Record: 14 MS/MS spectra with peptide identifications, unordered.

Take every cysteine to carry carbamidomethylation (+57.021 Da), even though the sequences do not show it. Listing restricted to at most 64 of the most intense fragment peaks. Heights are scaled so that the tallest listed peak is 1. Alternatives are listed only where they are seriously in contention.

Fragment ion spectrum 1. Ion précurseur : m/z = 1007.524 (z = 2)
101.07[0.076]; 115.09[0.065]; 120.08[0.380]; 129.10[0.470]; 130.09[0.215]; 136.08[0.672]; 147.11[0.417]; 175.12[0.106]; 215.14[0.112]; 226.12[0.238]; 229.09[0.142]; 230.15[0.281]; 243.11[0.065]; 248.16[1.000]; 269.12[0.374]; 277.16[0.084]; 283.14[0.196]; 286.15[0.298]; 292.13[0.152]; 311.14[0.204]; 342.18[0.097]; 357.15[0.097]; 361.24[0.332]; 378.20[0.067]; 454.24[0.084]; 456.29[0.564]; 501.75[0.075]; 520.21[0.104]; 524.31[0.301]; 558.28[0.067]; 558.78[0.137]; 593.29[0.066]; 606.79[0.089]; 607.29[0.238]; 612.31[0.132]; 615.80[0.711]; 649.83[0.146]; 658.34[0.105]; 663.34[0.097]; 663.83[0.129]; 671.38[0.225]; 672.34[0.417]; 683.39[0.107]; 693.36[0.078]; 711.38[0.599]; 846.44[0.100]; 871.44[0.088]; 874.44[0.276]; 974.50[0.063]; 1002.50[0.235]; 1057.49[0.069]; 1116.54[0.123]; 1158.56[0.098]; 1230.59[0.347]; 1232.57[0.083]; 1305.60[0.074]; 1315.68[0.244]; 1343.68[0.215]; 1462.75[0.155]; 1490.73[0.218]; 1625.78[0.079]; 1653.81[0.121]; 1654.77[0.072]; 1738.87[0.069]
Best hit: ERPASAVYQNNIFYITK (confident, 99%)
Modified residues: none
Molecular formula: C92H140N24O27
Calculated mass: 2013.0320 Da
Cleavages seen: 13 of 16
Assignments: imm. Q 101.07, imm. F 120.08, y1-H2O 129.10, y1-NH3 130.09, imm. Y 136.08, y1 147.11, internal IT 215.14, internal NN 229.09, y2-H2O 230.15, internal QN 243.11, y2 248.16, b2-NH3 269.12, internal YI 277.16, internal FY-CO 283.14, b2 286.15, internal YQ 292.13, internal FY 311.14, internal NNI 342.18, internal QNN 357.15, y3 361.24, internal YIT 378.20, b4 454.24, b9²⁺ 501.75, internal YQNN 520.21, y4 524.31, b10²⁺ 558.78, b11-H2O²⁺ 606.79, b11-NH3²⁺ 607.29, b6 612.31, b11²⁺ 615.80, b12-H2O²⁺ 663.34, y5 671.38, b12²⁺ 672.34, a7 683.39, b7-H2O 693.36, b7 711.38, a8 846.44, b8 874.44, b9 1002.50, b10 1116.54, b11 1230.59, a12 1315.68, b12 1343.68, a13 1462.75, b13 1490.73, b14 1653.81

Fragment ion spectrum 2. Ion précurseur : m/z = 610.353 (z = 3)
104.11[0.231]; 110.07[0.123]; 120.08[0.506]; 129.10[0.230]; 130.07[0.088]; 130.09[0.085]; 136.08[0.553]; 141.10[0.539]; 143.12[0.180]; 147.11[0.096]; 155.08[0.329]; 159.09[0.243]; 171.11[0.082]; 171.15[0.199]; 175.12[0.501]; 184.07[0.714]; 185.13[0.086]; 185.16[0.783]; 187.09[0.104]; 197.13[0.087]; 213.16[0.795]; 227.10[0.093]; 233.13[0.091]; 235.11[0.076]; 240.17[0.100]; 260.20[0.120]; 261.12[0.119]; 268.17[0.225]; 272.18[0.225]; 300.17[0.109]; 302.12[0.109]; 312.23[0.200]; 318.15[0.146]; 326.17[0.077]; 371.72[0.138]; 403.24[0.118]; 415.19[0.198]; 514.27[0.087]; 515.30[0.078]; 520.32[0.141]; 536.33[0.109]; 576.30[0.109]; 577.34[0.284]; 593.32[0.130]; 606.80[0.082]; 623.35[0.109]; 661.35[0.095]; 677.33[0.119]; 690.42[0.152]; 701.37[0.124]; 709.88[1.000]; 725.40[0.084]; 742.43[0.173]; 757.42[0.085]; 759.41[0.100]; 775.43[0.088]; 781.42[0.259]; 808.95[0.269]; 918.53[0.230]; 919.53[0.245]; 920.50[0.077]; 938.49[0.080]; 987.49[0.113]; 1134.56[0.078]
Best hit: VIVVPGIFFDLNPSRR (confident, 99%)
Modified residues: none
Molecular formula: C86H137N23O21
Calculated mass: 1828.0359 Da
Cleavages seen: 8 of 15
Assignments: imm. F 120.08, y1 175.12, a2 185.16, b2 213.16, internal PGI 268.17, b3 312.23, y6²⁺ 371.72, y4 515.30, y9²⁺ 576.30, y11²⁺ 661.35, internal PGIFFD 677.33, y12-NH3²⁺ 701.37, y12²⁺ 709.88, y6-NH3 725.40, y6 742.43, y13²⁺ 759.41, y14²⁺ 808.95, y8-NH3 987.49, y9-NH3 1134.56

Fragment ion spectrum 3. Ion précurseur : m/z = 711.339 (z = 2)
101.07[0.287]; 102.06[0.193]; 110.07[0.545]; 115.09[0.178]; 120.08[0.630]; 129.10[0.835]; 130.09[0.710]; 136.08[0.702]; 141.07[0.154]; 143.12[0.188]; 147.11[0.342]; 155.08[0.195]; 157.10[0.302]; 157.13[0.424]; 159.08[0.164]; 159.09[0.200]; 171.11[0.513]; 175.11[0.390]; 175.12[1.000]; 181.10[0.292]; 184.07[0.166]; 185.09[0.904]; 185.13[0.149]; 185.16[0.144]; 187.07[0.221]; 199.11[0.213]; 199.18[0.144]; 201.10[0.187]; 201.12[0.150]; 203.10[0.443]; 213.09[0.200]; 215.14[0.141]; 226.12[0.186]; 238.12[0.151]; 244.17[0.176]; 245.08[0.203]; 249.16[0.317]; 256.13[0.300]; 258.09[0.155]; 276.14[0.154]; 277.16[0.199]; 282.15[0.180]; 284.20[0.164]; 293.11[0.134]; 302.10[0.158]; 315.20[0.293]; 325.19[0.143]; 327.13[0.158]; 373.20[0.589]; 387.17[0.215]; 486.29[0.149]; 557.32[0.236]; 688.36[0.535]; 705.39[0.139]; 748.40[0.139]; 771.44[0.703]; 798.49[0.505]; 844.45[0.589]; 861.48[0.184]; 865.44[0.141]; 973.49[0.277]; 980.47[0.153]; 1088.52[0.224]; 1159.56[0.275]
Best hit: ASPWDVEDIAYR (fairly confident, 90%)
Modified residues: none
Molecular formula: C64H92N16O21
Calculated mass: 1420.6623 Da
Cleavages seen: 5 of 11
Assignments: imm. E 102.06, imm. Y 136.08, b2-H2O 141.07, b2 159.08, imm. W 159.09, y1 175.12, b3-H2O 238.12, b3 256.13, y7 865.44, y8 980.47

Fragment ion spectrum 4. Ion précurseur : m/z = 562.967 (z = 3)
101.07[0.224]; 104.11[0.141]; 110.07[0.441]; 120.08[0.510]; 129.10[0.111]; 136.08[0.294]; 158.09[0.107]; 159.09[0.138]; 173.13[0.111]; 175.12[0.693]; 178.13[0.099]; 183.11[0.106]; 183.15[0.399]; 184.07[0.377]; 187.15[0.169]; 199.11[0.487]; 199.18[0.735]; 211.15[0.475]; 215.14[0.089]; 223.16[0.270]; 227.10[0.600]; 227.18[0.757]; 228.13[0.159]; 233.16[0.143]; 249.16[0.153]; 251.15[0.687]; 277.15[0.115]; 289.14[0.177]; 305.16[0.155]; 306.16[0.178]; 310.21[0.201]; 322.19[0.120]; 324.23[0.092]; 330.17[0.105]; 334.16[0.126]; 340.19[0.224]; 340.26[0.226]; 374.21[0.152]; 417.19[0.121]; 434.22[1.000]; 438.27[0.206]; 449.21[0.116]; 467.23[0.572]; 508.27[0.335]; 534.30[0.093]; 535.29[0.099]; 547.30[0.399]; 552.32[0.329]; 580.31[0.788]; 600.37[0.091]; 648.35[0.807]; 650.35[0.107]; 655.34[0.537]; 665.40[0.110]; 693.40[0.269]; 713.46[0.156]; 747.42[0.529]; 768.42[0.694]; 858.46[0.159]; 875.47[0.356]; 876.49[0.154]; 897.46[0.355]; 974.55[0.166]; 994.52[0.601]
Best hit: HLTDLLPELFWFR (fairly confident, 90%)
Modified residues: none
Molecular formula: C83H119N19O19
Calculated mass: 1685.8930 Da
Cleavages seen: 10 of 12
Assignments: imm. H 110.07, imm. F 120.08, y1-NH3 158.09, imm. W 159.09, y1 175.12, a2 223.16, b2 251.15, y2-NH3 305.16, y2 322.19, internal LLP 324.23, internal LTD 330.17, internal LPE 340.19, b4-H2O 449.21, b4 467.23, y3 508.27, a5 552.32, b5 580.31, y4 655.34, a6 665.40, b6 693.40, y5 768.42, y6 897.46, y7 994.52

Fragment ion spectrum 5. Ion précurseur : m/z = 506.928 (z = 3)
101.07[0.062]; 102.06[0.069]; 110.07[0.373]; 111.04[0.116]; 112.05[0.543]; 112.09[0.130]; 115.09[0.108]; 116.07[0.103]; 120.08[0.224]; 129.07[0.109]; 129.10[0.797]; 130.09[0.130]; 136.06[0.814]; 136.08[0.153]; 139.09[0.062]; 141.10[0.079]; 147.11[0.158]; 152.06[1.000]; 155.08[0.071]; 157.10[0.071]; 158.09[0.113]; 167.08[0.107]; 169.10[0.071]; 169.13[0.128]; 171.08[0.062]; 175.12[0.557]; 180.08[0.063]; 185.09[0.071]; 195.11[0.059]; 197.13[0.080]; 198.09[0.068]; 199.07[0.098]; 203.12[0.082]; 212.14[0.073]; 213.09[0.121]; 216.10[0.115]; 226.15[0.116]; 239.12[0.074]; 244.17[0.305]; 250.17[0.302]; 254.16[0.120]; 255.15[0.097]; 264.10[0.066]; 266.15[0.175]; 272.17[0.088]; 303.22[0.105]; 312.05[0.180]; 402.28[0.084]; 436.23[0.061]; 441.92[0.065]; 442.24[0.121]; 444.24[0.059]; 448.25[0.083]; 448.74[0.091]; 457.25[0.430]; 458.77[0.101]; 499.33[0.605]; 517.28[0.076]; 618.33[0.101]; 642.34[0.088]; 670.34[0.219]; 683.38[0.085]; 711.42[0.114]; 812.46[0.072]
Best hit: TNS(ph)PVKTPDPVKR (fairly confident, 95%)
Modified residues: phosphorylation on S3
Molecular formula: C62H108N19O23P
Calculated mass: 1517.7603 Da
Cleavages seen: 7 of 12
Assignments: imm. R-NH3 112.09, y1-NH3 158.09, y1 175.12, b2-H2O 198.09, b2-NH3 199.07, b2 216.10, y4²⁺ 250.17, y2 303.22, y3 402.28, y4 499.33, y6 711.42, y7 812.46

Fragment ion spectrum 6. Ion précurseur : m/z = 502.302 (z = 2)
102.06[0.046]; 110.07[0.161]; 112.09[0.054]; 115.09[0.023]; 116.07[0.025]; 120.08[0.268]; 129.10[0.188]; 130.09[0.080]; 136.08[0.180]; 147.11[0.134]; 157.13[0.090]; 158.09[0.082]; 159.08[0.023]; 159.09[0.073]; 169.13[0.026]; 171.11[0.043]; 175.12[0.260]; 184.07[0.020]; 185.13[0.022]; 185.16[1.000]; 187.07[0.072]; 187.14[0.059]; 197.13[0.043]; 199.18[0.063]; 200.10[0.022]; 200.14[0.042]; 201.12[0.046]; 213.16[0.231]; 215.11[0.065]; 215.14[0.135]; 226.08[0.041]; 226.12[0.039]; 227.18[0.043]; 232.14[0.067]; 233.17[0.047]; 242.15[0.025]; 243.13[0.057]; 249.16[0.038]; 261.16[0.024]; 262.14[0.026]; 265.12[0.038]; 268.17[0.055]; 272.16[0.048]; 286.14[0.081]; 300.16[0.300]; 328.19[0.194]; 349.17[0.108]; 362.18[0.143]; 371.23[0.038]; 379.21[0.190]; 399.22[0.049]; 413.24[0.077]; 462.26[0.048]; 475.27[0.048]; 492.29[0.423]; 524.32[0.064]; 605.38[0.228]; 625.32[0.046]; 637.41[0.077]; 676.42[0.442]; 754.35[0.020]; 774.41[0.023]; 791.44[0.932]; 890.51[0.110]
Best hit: LVDAIIFGR (confident, 99%)
Modified residues: none
Molecular formula: C47H78N12O12
Calculated mass: 1002.5862 Da
Cleavages seen: 8 of 8
Assignments: imm. R-NH3 112.09, imm. F 120.08, internal AI-CO 157.13, y1-NH3 158.09, internal DA-CO 159.08, y1 175.12, internal AI 185.13, a2 185.16, internal DA 187.07, internal II-CO 199.18, b2 213.16, y2-NH3 215.11, internal II 227.18, y2 232.14, internal IF-CO 233.17, internal IF 261.16, internal VDA 286.14, internal DAI 300.16, b3 328.19, y3-NH3 362.18, a4 371.23, y3 379.21, b4 399.22, internal DAII 413.24, y4-NH3 475.27, y4 492.29, y5 605.38, y6 676.42, y7-NH3 774.41, y7 791.44, y8 890.51

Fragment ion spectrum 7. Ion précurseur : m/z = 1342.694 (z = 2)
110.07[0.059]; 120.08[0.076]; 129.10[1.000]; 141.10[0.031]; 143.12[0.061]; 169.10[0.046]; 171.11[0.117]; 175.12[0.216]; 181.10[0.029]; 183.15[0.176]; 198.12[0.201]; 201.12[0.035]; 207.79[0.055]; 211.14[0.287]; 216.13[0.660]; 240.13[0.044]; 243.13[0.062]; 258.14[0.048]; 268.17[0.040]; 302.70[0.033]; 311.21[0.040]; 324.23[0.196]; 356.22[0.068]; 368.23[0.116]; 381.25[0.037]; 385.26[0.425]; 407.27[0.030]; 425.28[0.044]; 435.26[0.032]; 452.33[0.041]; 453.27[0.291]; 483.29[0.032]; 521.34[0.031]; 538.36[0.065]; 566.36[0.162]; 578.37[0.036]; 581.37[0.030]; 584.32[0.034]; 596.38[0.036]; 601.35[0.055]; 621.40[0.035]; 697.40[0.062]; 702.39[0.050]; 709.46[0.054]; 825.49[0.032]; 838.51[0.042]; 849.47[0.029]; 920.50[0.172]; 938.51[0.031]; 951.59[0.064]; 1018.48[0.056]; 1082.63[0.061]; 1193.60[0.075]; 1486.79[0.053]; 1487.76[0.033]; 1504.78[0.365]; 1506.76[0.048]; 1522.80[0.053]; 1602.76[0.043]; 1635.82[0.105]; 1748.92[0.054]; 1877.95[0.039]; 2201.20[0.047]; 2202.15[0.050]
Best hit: GLSKPLLELMPTLGTDAFTFS(ph)PIR (confident, 98%)
Modified residues: phosphorylation on S21
Molecular formula: C120H195N28O37PS
Calculated mass: 2683.3696 Da
Cleavages seen: 11 of 23
Assignments: imm. F 120.08, a2 143.12, b2 171.11, y1 175.12, b3-H2O 240.13, b3 258.14, internal PLL 324.23, internal LLE 356.22, b4-H2O 368.23, y3 385.26, internal PLLE 453.27, b5 483.29, internal PLLEL 566.36, b6-H2O 578.37, b6 596.38, y5-H3PO4 601.35, internal PLLELM 697.40, y6-H3PO4 702.39, b7 709.46, b8 838.51, y7-H3PO4 849.47, y8-H3PO4 920.50, b9 951.59, y8 1018.48, b10 1082.63, y11-H3PO4 1193.60, y14-H3PO4 1504.78, y14 1602.76, y15-H3PO4 1635.82, y16-H3PO4 1748.92, y17-H3PO4 1877.95, b21-H3PO4 2202.15

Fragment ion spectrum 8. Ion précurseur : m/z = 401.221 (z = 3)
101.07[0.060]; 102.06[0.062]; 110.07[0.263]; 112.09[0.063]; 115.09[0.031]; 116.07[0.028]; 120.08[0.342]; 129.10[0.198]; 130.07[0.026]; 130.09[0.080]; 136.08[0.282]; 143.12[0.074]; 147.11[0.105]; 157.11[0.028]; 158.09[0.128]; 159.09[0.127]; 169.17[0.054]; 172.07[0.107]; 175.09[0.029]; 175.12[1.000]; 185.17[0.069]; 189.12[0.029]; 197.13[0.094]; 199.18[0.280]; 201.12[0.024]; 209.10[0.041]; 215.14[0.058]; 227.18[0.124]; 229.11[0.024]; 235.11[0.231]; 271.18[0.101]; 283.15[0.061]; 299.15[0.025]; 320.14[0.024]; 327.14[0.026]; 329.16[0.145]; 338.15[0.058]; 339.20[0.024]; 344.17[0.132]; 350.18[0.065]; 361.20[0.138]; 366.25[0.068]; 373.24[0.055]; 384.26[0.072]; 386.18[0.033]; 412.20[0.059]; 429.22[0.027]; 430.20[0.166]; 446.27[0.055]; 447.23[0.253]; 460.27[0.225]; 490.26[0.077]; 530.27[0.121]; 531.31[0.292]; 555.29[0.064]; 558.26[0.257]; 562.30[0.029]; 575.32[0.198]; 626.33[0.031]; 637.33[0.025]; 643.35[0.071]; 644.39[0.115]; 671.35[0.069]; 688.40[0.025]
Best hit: RGDTQLAVWR (confident, 99%)
Modified residues: none
Molecular formula: C52H84N18O15
Calculated mass: 1200.6364 Da
Cleavages seen: 7 of 9
Assignments: imm. Q 101.07, imm. R-NH3 112.09, y1-H2O 157.11, y1-NH3 158.09, imm. W 159.09, y1 175.12, b3 329.16, y2-NH3 344.17, y2 361.20, b4-H2O 412.20, b4 430.20, y3 460.27, a5 530.27, y4 531.31, b5 558.26, a6 643.35, y5 644.39, b6 671.35

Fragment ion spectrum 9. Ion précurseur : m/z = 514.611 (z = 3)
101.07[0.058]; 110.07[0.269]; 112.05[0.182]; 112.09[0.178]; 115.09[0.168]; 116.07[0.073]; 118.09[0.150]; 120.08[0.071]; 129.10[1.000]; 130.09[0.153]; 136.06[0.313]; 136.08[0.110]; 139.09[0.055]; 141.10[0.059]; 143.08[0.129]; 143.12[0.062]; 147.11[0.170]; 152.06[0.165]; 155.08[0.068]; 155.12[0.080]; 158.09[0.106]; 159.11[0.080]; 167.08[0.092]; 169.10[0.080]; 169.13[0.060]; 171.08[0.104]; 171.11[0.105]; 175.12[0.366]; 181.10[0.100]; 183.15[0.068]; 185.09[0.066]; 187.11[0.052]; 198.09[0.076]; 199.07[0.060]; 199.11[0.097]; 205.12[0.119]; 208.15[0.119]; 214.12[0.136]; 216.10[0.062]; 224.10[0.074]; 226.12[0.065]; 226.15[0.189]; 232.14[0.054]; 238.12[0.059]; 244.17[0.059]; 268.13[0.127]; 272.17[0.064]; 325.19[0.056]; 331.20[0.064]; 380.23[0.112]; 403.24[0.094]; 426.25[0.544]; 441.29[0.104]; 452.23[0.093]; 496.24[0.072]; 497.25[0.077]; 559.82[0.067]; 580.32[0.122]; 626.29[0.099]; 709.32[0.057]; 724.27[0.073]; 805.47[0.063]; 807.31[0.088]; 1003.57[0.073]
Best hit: KAAAVPTPKAT(ph)PPGR (fairly confident, 90%)
Modified residues: phosphorylation on T11
Molecular formula: C65H113N20O21P
Calculated mass: 1540.8127 Da
Cleavages seen: 5 of 14
Assignments: imm. R-NH3 112.09, y1-NH3 158.09, y1 175.12, internal AAA 214.12, y2 232.14, b4-NH3 325.19, y8-H3PO4²⁺ 403.24, y4 426.25, b5 441.29, y8²⁺ 452.23, y6-H3PO4 580.32, y8-H3PO4 805.47, y10-H3PO4 1003.57

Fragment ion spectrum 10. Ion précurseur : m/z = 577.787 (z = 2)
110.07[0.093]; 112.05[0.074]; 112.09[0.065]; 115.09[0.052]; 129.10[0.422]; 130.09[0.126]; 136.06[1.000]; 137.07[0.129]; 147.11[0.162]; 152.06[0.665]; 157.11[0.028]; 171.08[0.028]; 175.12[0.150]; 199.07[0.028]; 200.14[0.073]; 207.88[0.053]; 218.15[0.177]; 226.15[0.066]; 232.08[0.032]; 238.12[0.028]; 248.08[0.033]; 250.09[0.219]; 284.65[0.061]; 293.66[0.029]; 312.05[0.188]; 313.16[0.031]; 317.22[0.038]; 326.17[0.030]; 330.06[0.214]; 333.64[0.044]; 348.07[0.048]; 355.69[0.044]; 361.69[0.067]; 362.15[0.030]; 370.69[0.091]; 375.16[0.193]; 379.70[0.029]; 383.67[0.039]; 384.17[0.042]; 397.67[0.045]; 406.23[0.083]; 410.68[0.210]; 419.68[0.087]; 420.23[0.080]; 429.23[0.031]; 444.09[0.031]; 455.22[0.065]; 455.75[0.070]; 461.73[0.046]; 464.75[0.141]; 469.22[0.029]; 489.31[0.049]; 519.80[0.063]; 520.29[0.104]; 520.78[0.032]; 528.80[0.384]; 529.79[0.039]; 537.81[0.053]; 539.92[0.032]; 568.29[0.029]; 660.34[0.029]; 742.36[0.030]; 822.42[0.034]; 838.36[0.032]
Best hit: RRAS(ph)DTAVAK (confident, 99%)
Modified residues: phosphorylation on S4
Molecular formula: C43H80N17O18P
Calculated mass: 1153.5605 Da
Cleavages seen: 5 of 9
Assignments: imm. R-NH3 112.09, y1-H2O 129.10, y1-NH3 130.09, y1 147.11, y2-H2O 200.14, y2 218.15, b5-H3PO4²⁺ 284.65, y3 317.22, b5²⁺ 333.64, b7-H3PO4²⁺ 370.69, b6-H2O²⁺ 375.16, b6²⁺ 384.17, b7-H2O²⁺ 410.68, b7²⁺ 419.68, b8-H3PO4²⁺ 420.23, b9-H3PO4²⁺ 455.75, b8²⁺ 469.22, y5 489.31, p-H3PO4²⁺ 528.80, b5-H3PO4 568.29, b7 838.36

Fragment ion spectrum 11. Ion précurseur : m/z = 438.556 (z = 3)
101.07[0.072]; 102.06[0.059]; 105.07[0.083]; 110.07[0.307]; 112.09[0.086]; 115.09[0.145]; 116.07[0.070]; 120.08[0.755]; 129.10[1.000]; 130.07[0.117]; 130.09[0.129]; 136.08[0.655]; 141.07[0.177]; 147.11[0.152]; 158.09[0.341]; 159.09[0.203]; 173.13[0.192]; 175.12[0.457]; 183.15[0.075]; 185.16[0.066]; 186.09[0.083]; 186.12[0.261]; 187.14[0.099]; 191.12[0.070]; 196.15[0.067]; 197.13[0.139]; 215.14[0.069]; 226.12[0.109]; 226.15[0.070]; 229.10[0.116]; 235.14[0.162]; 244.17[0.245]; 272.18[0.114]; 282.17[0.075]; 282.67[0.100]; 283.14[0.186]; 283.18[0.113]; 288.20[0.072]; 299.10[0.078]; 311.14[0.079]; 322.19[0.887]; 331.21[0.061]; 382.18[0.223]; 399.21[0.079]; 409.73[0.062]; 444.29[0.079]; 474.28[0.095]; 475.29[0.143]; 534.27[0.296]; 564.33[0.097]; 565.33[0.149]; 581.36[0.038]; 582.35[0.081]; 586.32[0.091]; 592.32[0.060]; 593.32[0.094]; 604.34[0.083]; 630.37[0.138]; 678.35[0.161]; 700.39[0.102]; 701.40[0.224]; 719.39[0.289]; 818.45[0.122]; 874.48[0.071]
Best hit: NAFYVGKPDFR (fairly confident, 90%)
Modified residues: none
Molecular formula: C62H88N16O16
Calculated mass: 1312.6564 Da
Cleavages seen: 6 of 10
Assignments: imm. R-NH3 112.09, imm. F 120.08, imm. Y 136.08, a2 158.09, y1 175.12, b2 186.09, internal GKP 283.18, y2 322.19, y7²⁺ 409.73, y4 534.27, y6 719.39, y7 818.45

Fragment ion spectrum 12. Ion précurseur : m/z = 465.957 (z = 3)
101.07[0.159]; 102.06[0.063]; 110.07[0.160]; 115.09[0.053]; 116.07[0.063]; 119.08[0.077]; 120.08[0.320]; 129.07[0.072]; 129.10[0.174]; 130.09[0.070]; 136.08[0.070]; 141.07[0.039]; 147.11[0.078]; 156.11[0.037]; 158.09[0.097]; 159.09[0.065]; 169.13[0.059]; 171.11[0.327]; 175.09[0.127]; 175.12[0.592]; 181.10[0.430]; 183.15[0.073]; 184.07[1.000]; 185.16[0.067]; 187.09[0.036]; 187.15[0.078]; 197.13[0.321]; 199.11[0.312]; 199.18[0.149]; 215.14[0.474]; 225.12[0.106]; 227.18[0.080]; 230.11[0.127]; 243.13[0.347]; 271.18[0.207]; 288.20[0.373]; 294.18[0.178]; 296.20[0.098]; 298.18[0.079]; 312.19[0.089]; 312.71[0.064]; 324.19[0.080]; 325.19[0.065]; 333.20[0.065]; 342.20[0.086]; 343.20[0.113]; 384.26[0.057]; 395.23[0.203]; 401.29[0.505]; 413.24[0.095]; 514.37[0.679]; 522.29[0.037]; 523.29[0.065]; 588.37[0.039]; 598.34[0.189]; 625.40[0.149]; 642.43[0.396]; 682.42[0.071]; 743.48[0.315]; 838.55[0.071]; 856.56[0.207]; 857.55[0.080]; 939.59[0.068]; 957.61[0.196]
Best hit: ELVPTLTQLIIR (confident, 99%)
Modified residues: none
Molecular formula: C64H114N16O18
Calculated mass: 1394.8497 Da
Cleavages seen: 10 of 11
Assignments: imm. Q 101.07, a1 102.06, y1-NH3 158.09, internal VP-CO 169.13, internal PT-CO 171.11, y1 175.12, internal PT-H2O 181.10, internal VP 197.13, internal PT 199.11, internal LI-CO 199.18, a2 215.14, b2-H2O 225.12, internal LI 227.18, internal TQ 230.11, b2 243.13, y2-NH3 271.18, y2 288.20, internal PTL-H2O 294.18, internal VPT 298.18, internal PTL 312.19, b3-H2O 324.19, internal LTQ-H2O 325.19, b3 342.20, internal LTQ 343.20, y3-NH3 384.26, y3 401.29, internal PTLT 413.24, y4 514.37, b5-H2O 522.29, y5-NH3 625.40, y5 642.43, y6 743.48, y7-H2O 838.55, y7 856.56, y8-H2O 939.59, y8 957.61

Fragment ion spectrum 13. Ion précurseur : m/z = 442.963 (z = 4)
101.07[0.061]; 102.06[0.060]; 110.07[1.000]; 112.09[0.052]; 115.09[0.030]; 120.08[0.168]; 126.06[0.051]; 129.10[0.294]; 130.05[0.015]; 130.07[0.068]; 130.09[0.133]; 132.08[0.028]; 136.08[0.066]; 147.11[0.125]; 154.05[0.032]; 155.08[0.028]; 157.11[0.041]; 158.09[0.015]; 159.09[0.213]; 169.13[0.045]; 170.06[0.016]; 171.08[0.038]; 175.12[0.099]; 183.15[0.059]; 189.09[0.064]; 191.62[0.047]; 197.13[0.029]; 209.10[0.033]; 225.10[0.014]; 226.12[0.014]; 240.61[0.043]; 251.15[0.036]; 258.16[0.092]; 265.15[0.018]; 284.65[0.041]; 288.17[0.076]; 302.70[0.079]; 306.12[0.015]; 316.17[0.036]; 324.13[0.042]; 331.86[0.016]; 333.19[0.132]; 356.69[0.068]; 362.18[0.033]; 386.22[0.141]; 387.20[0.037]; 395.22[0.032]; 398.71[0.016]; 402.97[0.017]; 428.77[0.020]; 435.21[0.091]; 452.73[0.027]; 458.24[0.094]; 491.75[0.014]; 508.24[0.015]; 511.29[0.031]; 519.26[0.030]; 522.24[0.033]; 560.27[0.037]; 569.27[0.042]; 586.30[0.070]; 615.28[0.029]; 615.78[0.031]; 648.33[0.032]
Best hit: RRS(ph)FIELHQAEM(ox)R (confident, 99%)
Modified residues: phosphorylation on S3 and oxidation on M12
Molecular formula: C71H118N25O24PS
Calculated mass: 1767.8240 Da
Cleavages seen: 6 of 12
Assignments: imm. Q 101.07, imm. E 102.06, imm. H 110.07, imm. R-NH3 112.09, imm. F 120.08, b2²⁺ 157.11, y1-NH3 158.09, y1 175.12, b3-H3PO4²⁺ 191.62, b3²⁺ 240.61, y2-CH4SO 258.16, b4-H3PO4²⁺ 265.15, b6-H3PO4²⁺ 386.22, y3-CH4SO 387.20, b6²⁺ 435.21, y4-CH4SO 458.24, b7²⁺ 491.75, b8-H3PO4²⁺ 511.29, y4 522.24, y5-CH4SO 586.30

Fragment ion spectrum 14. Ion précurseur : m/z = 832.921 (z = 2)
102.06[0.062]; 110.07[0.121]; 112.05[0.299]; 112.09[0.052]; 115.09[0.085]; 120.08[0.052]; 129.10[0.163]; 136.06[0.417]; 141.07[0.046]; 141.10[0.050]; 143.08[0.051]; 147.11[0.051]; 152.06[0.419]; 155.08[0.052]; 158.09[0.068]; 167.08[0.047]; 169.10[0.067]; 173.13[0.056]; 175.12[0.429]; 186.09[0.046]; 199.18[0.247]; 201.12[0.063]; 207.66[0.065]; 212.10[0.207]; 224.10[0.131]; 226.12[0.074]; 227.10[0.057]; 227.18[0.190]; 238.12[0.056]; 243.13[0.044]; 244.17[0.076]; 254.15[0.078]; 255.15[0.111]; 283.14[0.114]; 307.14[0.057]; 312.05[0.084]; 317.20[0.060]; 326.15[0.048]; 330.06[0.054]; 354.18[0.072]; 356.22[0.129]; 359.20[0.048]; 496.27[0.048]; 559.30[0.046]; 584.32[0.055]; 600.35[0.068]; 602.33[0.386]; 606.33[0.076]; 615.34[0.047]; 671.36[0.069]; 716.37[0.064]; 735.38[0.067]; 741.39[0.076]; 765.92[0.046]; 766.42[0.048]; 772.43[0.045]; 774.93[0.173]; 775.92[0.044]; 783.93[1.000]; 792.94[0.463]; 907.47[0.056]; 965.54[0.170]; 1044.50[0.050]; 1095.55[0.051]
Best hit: LIEVTSPRS(ph)PSTAAR (fairly confident, 85%)
Modified residues: phosphorylation on S9
Molecular formula: C67H118N21O26P
Calculated mass: 1663.8295 Da
Cleavages seen: 5 of 14
Assignments: imm. E 102.06, imm. R-NH3 112.09, y1-NH3 158.09, y1 175.12, a2 199.18, b2 227.18, y3 317.20, b3 356.22, y6-H2O 584.32, y6 602.33, y12-H3PO4²⁺ 606.33, p-H3PO4²⁺ 783.93, b9-H3PO4 965.54

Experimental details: The sample analysed here came from Neurospora crassa. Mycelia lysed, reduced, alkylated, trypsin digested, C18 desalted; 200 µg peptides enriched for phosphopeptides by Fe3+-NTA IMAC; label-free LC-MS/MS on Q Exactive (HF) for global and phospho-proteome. enzyme=trypsin.